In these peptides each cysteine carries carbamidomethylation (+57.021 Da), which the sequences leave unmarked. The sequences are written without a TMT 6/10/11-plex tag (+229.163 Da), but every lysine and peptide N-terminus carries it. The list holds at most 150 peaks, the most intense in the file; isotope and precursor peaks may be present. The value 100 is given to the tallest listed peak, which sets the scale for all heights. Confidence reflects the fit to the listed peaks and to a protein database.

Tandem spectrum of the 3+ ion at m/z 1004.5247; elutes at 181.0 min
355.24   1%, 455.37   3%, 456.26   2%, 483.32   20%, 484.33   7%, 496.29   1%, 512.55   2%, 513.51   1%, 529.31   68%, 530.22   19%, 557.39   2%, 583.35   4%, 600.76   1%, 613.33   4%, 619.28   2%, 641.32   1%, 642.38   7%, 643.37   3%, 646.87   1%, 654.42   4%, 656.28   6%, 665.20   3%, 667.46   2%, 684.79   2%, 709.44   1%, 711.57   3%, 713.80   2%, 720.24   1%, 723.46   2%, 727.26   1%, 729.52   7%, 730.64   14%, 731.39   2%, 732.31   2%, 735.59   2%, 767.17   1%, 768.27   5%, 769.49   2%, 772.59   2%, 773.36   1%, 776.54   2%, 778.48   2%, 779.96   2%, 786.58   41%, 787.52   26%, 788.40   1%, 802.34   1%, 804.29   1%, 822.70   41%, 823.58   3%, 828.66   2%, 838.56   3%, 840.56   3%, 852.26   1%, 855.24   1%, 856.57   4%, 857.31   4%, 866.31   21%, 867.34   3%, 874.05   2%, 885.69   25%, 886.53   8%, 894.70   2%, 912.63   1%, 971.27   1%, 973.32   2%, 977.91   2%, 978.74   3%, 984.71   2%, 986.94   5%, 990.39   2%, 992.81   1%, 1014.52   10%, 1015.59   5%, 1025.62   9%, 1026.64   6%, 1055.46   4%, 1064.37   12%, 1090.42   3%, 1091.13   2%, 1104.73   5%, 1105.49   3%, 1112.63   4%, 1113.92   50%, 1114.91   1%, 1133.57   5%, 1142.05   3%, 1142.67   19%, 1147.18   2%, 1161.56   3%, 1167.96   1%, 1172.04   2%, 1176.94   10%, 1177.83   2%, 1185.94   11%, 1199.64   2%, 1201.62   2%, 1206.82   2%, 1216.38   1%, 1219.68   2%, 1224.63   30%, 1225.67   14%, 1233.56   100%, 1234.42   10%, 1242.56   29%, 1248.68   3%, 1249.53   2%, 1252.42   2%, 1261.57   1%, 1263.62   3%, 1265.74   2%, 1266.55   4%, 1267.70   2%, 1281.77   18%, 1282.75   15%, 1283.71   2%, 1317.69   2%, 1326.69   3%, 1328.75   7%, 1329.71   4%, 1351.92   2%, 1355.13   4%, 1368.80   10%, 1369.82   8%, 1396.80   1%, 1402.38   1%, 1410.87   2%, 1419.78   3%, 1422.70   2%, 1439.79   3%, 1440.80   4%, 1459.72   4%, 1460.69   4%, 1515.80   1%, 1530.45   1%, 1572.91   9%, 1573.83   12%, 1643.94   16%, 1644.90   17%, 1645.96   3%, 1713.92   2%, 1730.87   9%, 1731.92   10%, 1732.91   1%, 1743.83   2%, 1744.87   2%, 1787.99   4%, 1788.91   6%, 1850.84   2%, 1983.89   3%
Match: GPVPSTSGISSEMLASGPIEVGSLPAGER - 99%
PTMs: only the fixed ones
Formula: C126[13C]4H216N33[15N]O45S
Precursor mass error: +1.3 ppm
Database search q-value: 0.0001
Protein match: Ubiquitin carboxyl-terminal hydrolase 19 (USP19, O94966)
Location: 936-964
Stretches of unproven order: G1-V3, P4-I9, P18-I19, P25-R29
Explained peaks: y5 529.31 | y6 642.38 | y7 729.52 | y8 786.58 | y10 1014.52 | y12 1224.63 | y13 1281.77 | y14 1368.80 | y15 1439.79 | b3 483.32 | b9 1025.62 | b10 1112.63 | b11 1199.64 | b12 1328.75 | b13 1459.72 | b13++ 730.64 | b14 1572.91 | b15 1643.94 | b15++ 822.70 | b16 1730.87 | b16++ 866.31 | b17 1787.99 | b20++ 1064.37 | b21++ 1113.92 | b23++ 1185.94 | b24++ 1242.56 | b21-H2O++ 1104.73 | b23-H2O++ 1176.94 | b24-H2O++ 1233.56 | a3 455.37 | y9 or b17-H2O++ 885.69 | b3 isotope 484.33 | y5 isotope 530.22 | y6 isotope 643.37 | y8 isotope 787.52 | y10 isotope 1015.59 | b9 isotope 1026.64 | y12 isotope 1225.67 | y13 isotope 1282.75 | b12 isotope 1329.71 | y14 isotope 1369.82 | b15 isotope 1644.90 | b16 isotope 1731.92

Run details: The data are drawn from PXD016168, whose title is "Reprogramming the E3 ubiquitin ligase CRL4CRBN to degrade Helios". The sample derives from Homo sapiens. Recorded for this sample: run type: fraction series; strain: Jurkat; material: cells; health: T-cell acute lymphoblastic leukemia cell line; time: 4 hours; tmt channels: vehicle (DMSO) x3, ALV1 1 µM, ALV2 1 µM; fraction: 10. The peptides come from proteins digested with trypsin. Fragment spectra were generated by CID and measured on Orbitrap Fusion Lumos. Fragments were measured at unit resolution, so match them within 0.5 m/z.